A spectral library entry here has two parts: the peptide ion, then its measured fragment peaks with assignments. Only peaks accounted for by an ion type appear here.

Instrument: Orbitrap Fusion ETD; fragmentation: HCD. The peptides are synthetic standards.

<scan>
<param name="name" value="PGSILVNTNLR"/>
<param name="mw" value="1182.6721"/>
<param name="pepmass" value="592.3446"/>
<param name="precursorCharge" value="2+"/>
<ions>
<ion Mz="127.086" abundance="115" annotation="a2"/>
<ion Mz="155.082" abundance="319" annotation="b2"/>
<ion Mz="173.129" abundance="165" annotation="int SI-CO"/>
<ion Mz="175.119" abundance="197" annotation="y1"/>
<ion Mz="183.112" abundance="56" annotation="int SI-H2O"/>
<ion Mz="201.124" abundance="212" annotation="int SI"/>
<ion Mz="214.118" abundance="31" annotation="a3"/>
<ion Mz="224.103" abundance="177" annotation="b3-H2O"/>
<ion Mz="242.113" abundance="406" annotation="b3"/>
<ion Mz="327.204" abundance="355" annotation="a4"/>
<ion Mz="337.187" abundance="220" annotation="b4-H2O"/>
<ion Mz="355.196" abundance="279" annotation="b4"/>
<ion Mz="440.287" abundance="139" annotation="a5"/>
<ion Mz="450.270" abundance="49" annotation="b5-H2O"/>
<ion Mz="468.283" abundance="226" annotation="b5"/>
<ion Mz="503.293" abundance="52" annotation="y4"/>
<ion Mz="617.337" abundance="560" annotation="y5"/>
<ion Mz="716.405" abundance="917" annotation="y6"/>
<ion Mz="829.490" abundance="999" annotation="y7"/>
<ion Mz="942.569" abundance="157" annotation="y8"/>
<ion Mz="1029.605" abundance="266" annotation="y9"/>
<ion Mz="1086.630" abundance="356" annotation="y10"/>
</ions>
</scan>
Confidence: secure

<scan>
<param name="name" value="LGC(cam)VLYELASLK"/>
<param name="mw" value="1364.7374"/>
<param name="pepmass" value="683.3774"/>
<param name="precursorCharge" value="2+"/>
<ions>
<ion Mz="102.055" abundance="25" annotation="imm E"/>
<ion Mz="129.102" abundance="114" annotation="y1-H2O"/>
<ion Mz="130.086" abundance="27" annotation="y1-NH3"/>
<ion Mz="133.043" abundance="243" annotation="imm C(cam)"/>
<ion Mz="136.075" abundance="88" annotation="imm Y"/>
<ion Mz="143.118" abundance="36" annotation="a2"/>
<ion Mz="147.112" abundance="112" annotation="y1"/>
<ion Mz="171.113" abundance="72" annotation="b2"/>
<ion Mz="173.128" abundance="31" annotation="int SL-CO"/>
<ion Mz="201.123" abundance="85" annotation="int SL"/>
<ion Mz="213.160" abundance="28" annotation="int VL"/>
<ion Mz="218.060" abundance="26" annotation="int GC(cam)"/>
<ion Mz="232.112" abundance="177" annotation="int C(cam)V-CO"/>
<ion Mz="260.105" abundance="108" annotation="int C(cam)V"/>
<ion Mz="260.197" abundance="40" annotation="y2"/>
<ion Mz="303.149" abundance="85" annotation="a3"/>
<ion Mz="317.127" abundance="132" annotation="int GC(cam)V"/>
<ion Mz="331.143" abundance="493" annotation="b3"/>
<ion Mz="347.228" abundance="148" annotation="y3"/>
<ion Mz="373.189" abundance="37" annotation="int C(cam)VL"/>
<ion Mz="402.216" abundance="86" annotation="a4"/>
<ion Mz="406.198" abundance="33" annotation="int LYE"/>
<ion Mz="418.267" abundance="89" annotation="y4"/>
<ion Mz="430.211" abundance="163" annotation="b4"/>
<ion Mz="519.278" abundance="22" annotation="int LYEL"/>
<ion Mz="531.356" abundance="126" annotation="y5"/>
<ion Mz="589.313" abundance="39" annotation="y10-H2O^2+"/>
<ion Mz="598.325" abundance="74" annotation="y10^2+"/>
<ion Mz="660.391" abundance="199" annotation="y6"/>
<ion Mz="805.448" abundance="20" annotation="y7-H2O"/>
<ion Mz="823.455" abundance="786" annotation="y7"/>
<ion Mz="936.540" abundance="999" annotation="y8"/>
<ion Mz="1035.609" abundance="364" annotation="y9"/>
<ion Mz="1195.640" abundance="37" annotation="y10"/>
<ion Mz="1252.656" abundance="200" annotation="y11"/>
</ions>
</scan>
Confidence: secure

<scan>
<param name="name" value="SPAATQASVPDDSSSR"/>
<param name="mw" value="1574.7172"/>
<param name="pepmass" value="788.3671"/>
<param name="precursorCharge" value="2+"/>
<ions>
<ion Mz="141.101" abundance="34" annotation="int PA-CO"/>
<ion Mz="157.097" abundance="117" annotation="a2"/>
<ion Mz="169.097" abundance="32" annotation="int PA"/>
<ion Mz="175.119" abundance="29" annotation="y1"/>
<ion Mz="185.092" abundance="192" annotation="b2"/>
<ion Mz="238.119" abundance="45" annotation="b3-H2O"/>
<ion Mz="240.133" abundance="59" annotation="int PAA"/>
<ion Mz="256.129" abundance="450" annotation="b3"/>
<ion Mz="299.171" abundance="63" annotation="a4"/>
<ion Mz="309.155" abundance="41" annotation="b4-H2O"/>
<ion Mz="327.166" abundance="338" annotation="b4"/>
<ion Mz="410.203" abundance="160" annotation="b5-H2O"/>
<ion Mz="428.214" abundance="66" annotation="b5"/>
<ion Mz="436.214" abundance="290" annotation="y4"/>
<ion Mz="469.243" abundance="32" annotation="int PAATQ"/>
<ion Mz="538.263" abundance="58" annotation="b6-H2O"/>
<ion Mz="540.277" abundance="41" annotation="int PAATQA"/>
<ion Mz="551.243" abundance="185" annotation="y5"/>
<ion Mz="556.269" abundance="54" annotation="b6"/>
<ion Mz="609.296" abundance="47" annotation="b7-H2O"/>
<ion Mz="627.307" abundance="53" annotation="b7"/>
<ion Mz="763.320" abundance="999" annotation="y7"/>
<ion Mz="779.357" abundance="132" annotation="p-H2O^2+"/>
<ion Mz="795.402" abundance="127" annotation="b9-H2O"/>
<ion Mz="862.384" abundance="194" annotation="y8"/>
<ion Mz="863.399" abundance="51" annotation="y8 iso1"/>
<ion Mz="949.419" abundance="591" annotation="y9"/>
<ion Mz="1020.457" abundance="538" annotation="y10"/>
<ion Mz="1021.476" abundance="326" annotation="y10 iso1"/>
<ion Mz="1131.477" abundance="110" annotation="y11-NH3"/>
<ion Mz="1148.522" abundance="223" annotation="y11"/>
<ion Mz="1249.563" abundance="330" annotation="y12"/>
<ion Mz="1320.603" abundance="117" annotation="y13"/>
<ion Mz="1321.609" abundance="117" annotation="y13 iso1"/>
</ions>
</scan>
Confidence: secure

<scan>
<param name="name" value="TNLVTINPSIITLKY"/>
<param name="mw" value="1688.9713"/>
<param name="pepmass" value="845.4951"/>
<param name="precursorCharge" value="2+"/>
<ions>
<ion Mz="136.076" abundance="104" annotation="imm Y"/>
<ion Mz="173.130" abundance="28" annotation="int VT-CO"/>
<ion Mz="187.143" abundance="115" annotation="int TI-CO"/>
<ion Mz="199.072" abundance="30" annotation="b2-NH3"/>
<ion Mz="199.181" abundance="39" annotation="int II-CO"/>
<ion Mz="201.123" abundance="62" annotation="int VT"/>
<ion Mz="215.138" abundance="169" annotation="int TI"/>
<ion Mz="216.098" abundance="999" annotation="b2"/>
<ion Mz="227.176" abundance="61" annotation="int II"/>
<ion Mz="228.133" abundance="41" annotation="int NL"/>
<ion Mz="298.175" abundance="43" annotation="int PSI"/>
<ion Mz="310.175" abundance="195" annotation="y2"/>
<ion Mz="311.174" abundance="59" annotation="b3-H2O"/>
<ion Mz="314.209" abundance="36" annotation="int LVT"/>
<ion Mz="327.204" abundance="36" annotation="int NLV"/>
<ion Mz="329.181" abundance="870" annotation="b3"/>
<ion Mz="410.240" abundance="55" annotation="b4-H2O"/>
<ion Mz="412.219" abundance="135" annotation="int INPS"/>
<ion Mz="428.250" abundance="130" annotation="b4"/>
<ion Mz="511.286" abundance="123" annotation="b5-H2O"/>
<ion Mz="524.314" abundance="59" annotation="y4"/>
<ion Mz="529.300" abundance="133" annotation="b5"/>
<ion Mz="624.366" abundance="55" annotation="b6-H2O"/>
<ion Mz="637.390" abundance="139" annotation="y5"/>
<ion Mz="739.409" abundance="39" annotation="b7-NH3"/>
<ion Mz="934.567" abundance="288" annotation="y8"/>
<ion Mz="935.558" abundance="203" annotation="y8 iso1"/>
<ion Mz="1048.597" abundance="259" annotation="y9"/>
<ion Mz="1161.694" abundance="56" annotation="y10"/>
<ion Mz="1162.682" abundance="57" annotation="y10 iso1"/>
<ion Mz="1244.731" abundance="52" annotation="y11-H2O"/>
<ion Mz="1262.742" abundance="426" annotation="y11"/>
<ion Mz="1361.812" abundance="113" annotation="y12"/>
<ion Mz="1362.805" abundance="138" annotation="b13-H2O"/>
</ions>
</scan>
Confidence: secure

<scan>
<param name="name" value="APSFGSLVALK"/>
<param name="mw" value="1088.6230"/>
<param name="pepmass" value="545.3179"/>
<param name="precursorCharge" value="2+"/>
<ions>
<ion Mz="120.081" abundance="412" annotation="imm F"/>
<ion Mz="129.102" abundance="205" annotation="y1-H2O"/>
<ion Mz="130.086" abundance="85" annotation="y1-NH3"/>
<ion Mz="141.102" abundance="311" annotation="a2"/>
<ion Mz="143.117" abundance="28" annotation="int VA-CO"/>
<ion Mz="147.112" abundance="180" annotation="y1"/>
<ion Mz="157.096" abundance="33" annotation="int PS-CO"/>
<ion Mz="157.133" abundance="68" annotation="int AL-CO"/>
<ion Mz="169.097" abundance="232" annotation="b2"/>
<ion Mz="171.112" abundance="24" annotation="int VA"/>
<ion Mz="173.128" abundance="60" annotation="int SL-CO"/>
<ion Mz="183.112" abundance="25" annotation="int SL-H2O"/>
<ion Mz="185.092" abundance="127" annotation="int PS"/>
<ion Mz="185.128" abundance="56" annotation="int AL"/>
<ion Mz="201.122" abundance="68" annotation="int SL"/>
<ion Mz="207.112" abundance="130" annotation="int SF-CO"/>
<ion Mz="228.135" abundance="27" annotation="a3"/>
<ion Mz="235.108" abundance="26" annotation="int SF"/>
<ion Mz="238.118" abundance="23" annotation="b3-H2O"/>
<ion Mz="242.186" abundance="20" annotation="y2-H2O"/>
<ion Mz="256.129" abundance="95" annotation="b3"/>
<ion Mz="260.197" abundance="88" annotation="y2"/>
<ion Mz="314.146" abundance="27" annotation="int PSF-H2O"/>
<ion Mz="331.232" abundance="98" annotation="y3"/>
<ion Mz="332.160" abundance="19" annotation="int PSF"/>
<ion Mz="385.187" abundance="32" annotation="b4-H2O"/>
<ion Mz="430.300" abundance="62" annotation="y4"/>
<ion Mz="452.269" abundance="69" annotation="y9-H2O^2+"/>
<ion Mz="509.799" abundance="999" annotation="y10^2+"/>
<ion Mz="536.310" abundance="33" annotation="p-H2O^2+"/>
<ion Mz="543.386" abundance="22" annotation="y5"/>
<ion Mz="630.415" abundance="70" annotation="y6"/>
<ion Mz="687.446" abundance="409" annotation="y7"/>
<ion Mz="830.439" abundance="18" annotation="b9"/>
<ion Mz="834.509" abundance="305" annotation="y8"/>
<ion Mz="921.539" abundance="676" annotation="y9"/>
<ion Mz="1018.587" abundance="25" annotation="y10"/>
</ions>
</scan>
Confidence: secure